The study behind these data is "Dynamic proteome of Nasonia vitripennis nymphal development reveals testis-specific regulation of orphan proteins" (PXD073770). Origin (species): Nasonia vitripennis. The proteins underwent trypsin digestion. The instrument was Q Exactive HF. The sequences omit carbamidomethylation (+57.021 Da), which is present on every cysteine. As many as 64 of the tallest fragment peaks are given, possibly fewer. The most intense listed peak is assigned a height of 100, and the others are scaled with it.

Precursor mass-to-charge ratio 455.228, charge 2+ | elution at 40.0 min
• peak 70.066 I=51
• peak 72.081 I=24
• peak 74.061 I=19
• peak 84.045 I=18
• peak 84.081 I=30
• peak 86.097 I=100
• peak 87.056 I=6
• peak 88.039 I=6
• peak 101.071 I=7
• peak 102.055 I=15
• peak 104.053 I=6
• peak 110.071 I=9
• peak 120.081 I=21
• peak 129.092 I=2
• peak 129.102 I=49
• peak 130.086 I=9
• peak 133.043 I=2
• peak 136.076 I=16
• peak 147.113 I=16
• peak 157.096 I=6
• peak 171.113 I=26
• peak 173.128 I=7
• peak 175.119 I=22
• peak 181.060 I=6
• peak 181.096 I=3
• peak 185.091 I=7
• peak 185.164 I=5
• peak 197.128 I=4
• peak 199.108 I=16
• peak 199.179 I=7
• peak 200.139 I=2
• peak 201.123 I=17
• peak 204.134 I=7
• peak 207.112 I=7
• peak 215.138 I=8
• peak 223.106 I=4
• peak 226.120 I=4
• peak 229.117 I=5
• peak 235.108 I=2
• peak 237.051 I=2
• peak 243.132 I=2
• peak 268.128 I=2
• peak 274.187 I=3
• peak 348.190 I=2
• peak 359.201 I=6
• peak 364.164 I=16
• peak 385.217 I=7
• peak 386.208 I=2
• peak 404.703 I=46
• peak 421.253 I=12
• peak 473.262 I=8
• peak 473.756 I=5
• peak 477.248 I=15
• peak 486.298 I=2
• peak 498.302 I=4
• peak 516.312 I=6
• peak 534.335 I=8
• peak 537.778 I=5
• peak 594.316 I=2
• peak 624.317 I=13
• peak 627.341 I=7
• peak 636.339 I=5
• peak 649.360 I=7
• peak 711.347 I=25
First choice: TPSFLCGK (99%)
Modifications: only the fixed ones
Formula: C40H64N10O12S
Monoisotopic mass: 908.4426 Da
Bonds covered: 7 of 7
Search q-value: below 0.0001
From protein: Tetraspanin (100120793, A0A7M7HBA8)
Taxon: Nasonia vitripennis
Precursor neutral mass: 908.441 Da
Order not fixed by the main ion series: none
Matched peaks:
ion	m/z
P immonium	70.07
a1	74.06
K-NH3 immonium	84.08
L/I immonium	86.10
F immonium	120.08
y1-H2O	129.10
y1-NH3	130.09
C(cam) immonium	133.04
y1	147.11
internal-PS-CO	157.10
a2	171.11
b2-H2O	181.10
internal-PS	185.09
b2	199.11
y2	204.13
internal-SF-CO	207.11
internal-SF	235.11
b3-H2O	268.13
internal-SFL	348.19
y3	364.16
y7++	404.70
y4	477.25
y5	624.32
y6	711.35